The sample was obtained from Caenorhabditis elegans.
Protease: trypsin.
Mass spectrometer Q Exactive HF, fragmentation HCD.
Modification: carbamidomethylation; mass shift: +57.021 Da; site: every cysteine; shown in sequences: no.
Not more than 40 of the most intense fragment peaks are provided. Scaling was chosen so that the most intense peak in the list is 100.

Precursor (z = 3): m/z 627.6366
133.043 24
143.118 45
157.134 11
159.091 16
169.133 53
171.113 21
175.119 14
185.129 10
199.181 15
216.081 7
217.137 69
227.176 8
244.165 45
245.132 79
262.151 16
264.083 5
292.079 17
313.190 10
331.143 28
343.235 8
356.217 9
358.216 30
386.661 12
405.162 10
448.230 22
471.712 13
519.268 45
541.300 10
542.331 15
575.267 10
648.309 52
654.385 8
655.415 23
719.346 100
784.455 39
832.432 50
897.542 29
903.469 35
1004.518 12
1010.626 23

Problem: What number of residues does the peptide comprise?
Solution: Its length is 17 residues.

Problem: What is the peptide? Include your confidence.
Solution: AVCMLSNTTAIAEAWSR - 99%

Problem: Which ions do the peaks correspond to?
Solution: 133.04 -> C(cam) immonium; 143.12 -> a2+; 157.13 -> internal AI-CO; 159.09 -> W immonium; 171.11 -> b2+; 175.12 -> y1+; 185.13 -> internal AI; 217.14 -> internal ML-CO; 245.13 -> internal ML; 262.15 -> y2+; 264.08 -> internal CM-CO; 292.08 -> internal CM; 331.14 -> b3+; 405.16 -> internal CML; 448.23 -> y3+; 519.27 -> y4+; 575.27 -> b5+; 648.31 -> y5+; 719.35 -> y6+; 832.43 -> y7+; 903.47 -> y8+; 1004.52 -> y9+

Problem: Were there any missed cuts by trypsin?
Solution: None present.

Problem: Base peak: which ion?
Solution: Ion: y6+. m/z: 719.346. Corresponds to the last 6 residues (AEAWSR), charge 1+.